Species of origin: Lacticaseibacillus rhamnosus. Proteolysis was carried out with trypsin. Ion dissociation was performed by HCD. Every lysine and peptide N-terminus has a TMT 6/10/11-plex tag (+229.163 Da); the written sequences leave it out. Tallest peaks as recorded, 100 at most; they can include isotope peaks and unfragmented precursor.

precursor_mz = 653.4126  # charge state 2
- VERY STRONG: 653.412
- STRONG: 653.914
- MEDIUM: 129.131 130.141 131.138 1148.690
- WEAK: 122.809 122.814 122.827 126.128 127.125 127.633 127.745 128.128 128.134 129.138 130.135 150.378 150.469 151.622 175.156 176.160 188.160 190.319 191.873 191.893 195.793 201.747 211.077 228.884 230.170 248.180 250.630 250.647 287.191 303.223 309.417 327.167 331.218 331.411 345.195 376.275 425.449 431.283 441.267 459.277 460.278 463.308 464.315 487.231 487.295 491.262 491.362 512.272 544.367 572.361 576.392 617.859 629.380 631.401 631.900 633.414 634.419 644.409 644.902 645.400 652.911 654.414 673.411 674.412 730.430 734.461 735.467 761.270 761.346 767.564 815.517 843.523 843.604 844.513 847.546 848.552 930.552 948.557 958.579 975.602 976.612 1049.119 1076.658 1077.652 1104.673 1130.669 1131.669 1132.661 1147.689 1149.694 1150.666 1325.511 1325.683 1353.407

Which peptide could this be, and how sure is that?
1. TQLTGLSK (confidence 99%)

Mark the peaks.
- 126.128: reporter ion
- 127.125: reporter ion
- 128.128: reporter ion
- 128.134: reporter ion
- 129.131: reporter ion
- 129.138: reporter ion
- 130.135: reporter ion
- 130.141: reporter ion
- 131.138: reporter ion
- 230.170: intact tag
- 303.223: a_1
- 331.218: b_1
- 376.275: y_1
- 431.283: a_2
- 441.267: b_2-H2O
- 459.277: b_2
- 460.278: b_2 iso1
- 463.308: y_2
- 464.315: y_2 iso1
- 544.367: a_3
- 572.361: b_3
- 576.392: y_3
- 633.414: y_4
- 634.419: y_4 iso1
- 644.409: parent-H2O 2+
- 644.902: parent-NH3 2+
- 645.400: parent-NH3 2+ iso1
- 653.412: parent 2+
- 653.914: parent 2+ iso1
- 654.414: parent 2+ iso2
- 673.411: b_4
- 674.412: b_4 iso1
- 730.430: b_5
- 734.461: y_5
- 735.467: y_5 iso1
- 847.546: y_6
- 848.552: y_6 iso1
- 930.552: b_7
- 958.579: y_7-NH3
- 975.602: y_7
- 976.612: y_7 iso1

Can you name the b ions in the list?
b1, b2, b3, b4, b5 and b7.

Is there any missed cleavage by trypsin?
Zero missed sites.

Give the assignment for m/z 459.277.
The peak at m/z 459.277 belongs to b_2, i.e. the first 2 residues (TQ), charge 1+.